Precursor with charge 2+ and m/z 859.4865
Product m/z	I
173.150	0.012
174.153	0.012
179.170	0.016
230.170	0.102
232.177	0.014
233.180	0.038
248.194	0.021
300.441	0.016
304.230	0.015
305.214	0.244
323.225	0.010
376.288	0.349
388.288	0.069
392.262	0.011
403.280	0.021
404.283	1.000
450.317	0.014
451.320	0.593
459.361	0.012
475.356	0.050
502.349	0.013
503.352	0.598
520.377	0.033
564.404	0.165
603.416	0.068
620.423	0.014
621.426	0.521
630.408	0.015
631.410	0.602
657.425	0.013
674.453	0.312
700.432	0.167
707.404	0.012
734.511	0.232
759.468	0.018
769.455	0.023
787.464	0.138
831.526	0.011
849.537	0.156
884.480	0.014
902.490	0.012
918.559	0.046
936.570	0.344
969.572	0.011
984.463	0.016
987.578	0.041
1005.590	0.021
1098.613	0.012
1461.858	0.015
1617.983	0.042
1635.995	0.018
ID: (+304.21)-VVQC(+47.98)SDLGLK(+304.21)
Certainty: high, 90%
Next best: none
Modified residues: a TMTpro tag on the N-terminus, trioxidation on C4 and a TMTpro tag on K10; Calculated monoisotopic mass: 1716.9577 Da; Error: +0.4 ppm; Intensity explained: 79%; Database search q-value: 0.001; Source protein: Biglycan (BGN, P21810); Position in protein: 73-82; Species: Homo sapiens; Order not fixed by the main ion series: none
Marked peaks:
451.320  y1
564.404  y2
621.426  y3
734.511  y4
849.537  y5
936.570  y6
404.283  b1
503.352  b2
631.410  b3
984.463  b6
831.526  y5-H2O
918.559  y6-H2O
376.288  a1
475.356  a2
603.416  a3
305.214  cleaved tag

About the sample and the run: The sample analysed here came from Homo sapiens. Digestion enzyme: trypsin. MS used: Q Exactive HF-X. Peaks come from MaxQuant's processed lists, in which most multiply charged fragments are given as 1+.